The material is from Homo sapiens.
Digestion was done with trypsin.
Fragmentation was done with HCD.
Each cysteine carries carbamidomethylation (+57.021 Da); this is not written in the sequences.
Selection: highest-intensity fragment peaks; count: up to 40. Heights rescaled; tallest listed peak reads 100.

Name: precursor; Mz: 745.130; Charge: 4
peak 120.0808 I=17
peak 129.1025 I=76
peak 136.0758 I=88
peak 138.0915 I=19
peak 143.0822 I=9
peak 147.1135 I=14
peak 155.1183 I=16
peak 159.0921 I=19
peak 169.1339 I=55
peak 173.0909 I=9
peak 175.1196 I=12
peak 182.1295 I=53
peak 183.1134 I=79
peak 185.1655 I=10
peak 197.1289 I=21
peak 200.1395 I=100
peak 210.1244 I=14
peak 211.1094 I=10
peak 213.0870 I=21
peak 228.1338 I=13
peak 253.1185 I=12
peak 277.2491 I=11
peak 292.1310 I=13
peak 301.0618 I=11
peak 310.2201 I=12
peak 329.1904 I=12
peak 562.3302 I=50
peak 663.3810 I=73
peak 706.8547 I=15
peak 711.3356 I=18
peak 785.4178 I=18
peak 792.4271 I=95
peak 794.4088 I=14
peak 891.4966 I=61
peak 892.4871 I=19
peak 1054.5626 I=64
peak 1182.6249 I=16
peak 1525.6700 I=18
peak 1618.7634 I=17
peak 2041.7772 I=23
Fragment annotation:
175.1196: y1
562.3302: y5
663.3810: y6
792.4271: y7
891.4966: y8
1054.5626: y9
1182.6249: y10
228.1338: b2
210.1244: b2-18
211.1094: b2-17
200.1395: a2
169.1339: int(VP-28)
197.1289: int(VP)
292.1310: int(QY)
136.0758: immonium Y
159.0921: immonium W
Leading candidate: QVPVEEARSKAEEWGVQYVETSAKTR
Match confidence: probable
Chemical formula: C129H205N37O44 | Theoretical neutral mass: 2976.4941 Da | Bond coverage: 8 of 25 | Residues the ladder does not order: Q1-V2, P3-V16, S22-T25